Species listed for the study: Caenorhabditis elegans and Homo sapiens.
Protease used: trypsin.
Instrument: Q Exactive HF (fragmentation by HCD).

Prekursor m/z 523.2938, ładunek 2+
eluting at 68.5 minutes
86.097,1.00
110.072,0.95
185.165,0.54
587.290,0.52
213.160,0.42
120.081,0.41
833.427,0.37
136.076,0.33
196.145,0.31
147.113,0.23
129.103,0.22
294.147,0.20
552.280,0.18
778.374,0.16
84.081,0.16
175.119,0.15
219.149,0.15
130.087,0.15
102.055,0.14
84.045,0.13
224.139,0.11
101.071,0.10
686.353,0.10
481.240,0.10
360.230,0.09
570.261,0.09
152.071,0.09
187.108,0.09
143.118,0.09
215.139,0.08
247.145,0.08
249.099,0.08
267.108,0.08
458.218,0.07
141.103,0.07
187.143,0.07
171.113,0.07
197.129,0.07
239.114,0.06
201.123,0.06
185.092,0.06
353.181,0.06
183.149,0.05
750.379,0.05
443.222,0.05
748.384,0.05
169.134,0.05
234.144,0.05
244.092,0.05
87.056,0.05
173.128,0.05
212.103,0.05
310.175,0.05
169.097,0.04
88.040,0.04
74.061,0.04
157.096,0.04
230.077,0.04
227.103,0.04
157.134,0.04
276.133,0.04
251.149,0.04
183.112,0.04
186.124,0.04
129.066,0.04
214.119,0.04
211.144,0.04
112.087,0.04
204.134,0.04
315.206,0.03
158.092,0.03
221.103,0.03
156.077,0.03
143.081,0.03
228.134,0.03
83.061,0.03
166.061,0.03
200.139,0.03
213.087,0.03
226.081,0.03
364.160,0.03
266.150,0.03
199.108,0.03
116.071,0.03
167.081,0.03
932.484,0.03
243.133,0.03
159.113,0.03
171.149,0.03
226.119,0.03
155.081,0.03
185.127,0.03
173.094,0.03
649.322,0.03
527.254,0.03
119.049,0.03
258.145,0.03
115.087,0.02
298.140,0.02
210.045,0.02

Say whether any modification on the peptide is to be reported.
No, there is none to report.

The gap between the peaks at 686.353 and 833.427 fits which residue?
A difference of 147.074 is observed; it matches phenylalanine (F), residue mass 147.068.

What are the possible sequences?
#1 IVFVPNNSR: 99%

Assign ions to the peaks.
86.097 = Imm-L/I | 87.056 = Imm-N | 112.087 = Imm-R-NH3 | 120.081 = Imm-F | 158.092 = y1-NH3 | 175.119 = y1 | 185.165 = a2 | 213.160 = b2 | 294.147 = y5++ | 360.230 = b3 | 570.261 = y5-NH3 | 587.290 = y5 | 686.353 = y6 | 833.427 = y7 | 932.484 = y8

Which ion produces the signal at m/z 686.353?
The peak at m/z 686.353 comes from y6, that is, the last 6 residues (VPNNSR), charge 1+.

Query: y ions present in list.
y1, y5, y6, y7 and y8.

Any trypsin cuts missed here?
No, none.